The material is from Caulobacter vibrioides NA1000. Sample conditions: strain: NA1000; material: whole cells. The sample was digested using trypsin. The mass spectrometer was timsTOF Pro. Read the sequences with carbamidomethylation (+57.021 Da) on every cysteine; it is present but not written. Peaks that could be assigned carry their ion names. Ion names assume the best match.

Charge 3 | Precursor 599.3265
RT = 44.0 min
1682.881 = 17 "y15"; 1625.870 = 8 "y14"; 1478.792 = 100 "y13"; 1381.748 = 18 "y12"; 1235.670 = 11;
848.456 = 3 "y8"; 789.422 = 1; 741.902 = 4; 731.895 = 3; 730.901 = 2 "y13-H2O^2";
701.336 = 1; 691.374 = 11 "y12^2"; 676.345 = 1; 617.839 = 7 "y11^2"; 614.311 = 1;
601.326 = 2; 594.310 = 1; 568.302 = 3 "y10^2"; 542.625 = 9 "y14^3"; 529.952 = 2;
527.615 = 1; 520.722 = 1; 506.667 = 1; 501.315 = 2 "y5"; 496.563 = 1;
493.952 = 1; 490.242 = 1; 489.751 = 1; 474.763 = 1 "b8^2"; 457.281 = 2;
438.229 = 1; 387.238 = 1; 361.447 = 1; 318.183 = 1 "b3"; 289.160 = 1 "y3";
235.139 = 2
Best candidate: IGFPFVMRPSYVLGGR (confidence 99%)
Elemental formula: C85H130N22O19S
Monoisotopic mass: 1794.9603 Da
Precursor mass error: -1.5 ppm
Bond coverage: 9 of 15
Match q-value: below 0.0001
From protein: Carbamoyl phosphate synthase large chain (carB, Q9A4D6)
Position in protein: 720-735
Taxon: Caulobacter vibrioides
Observed mass: 1794.958 Da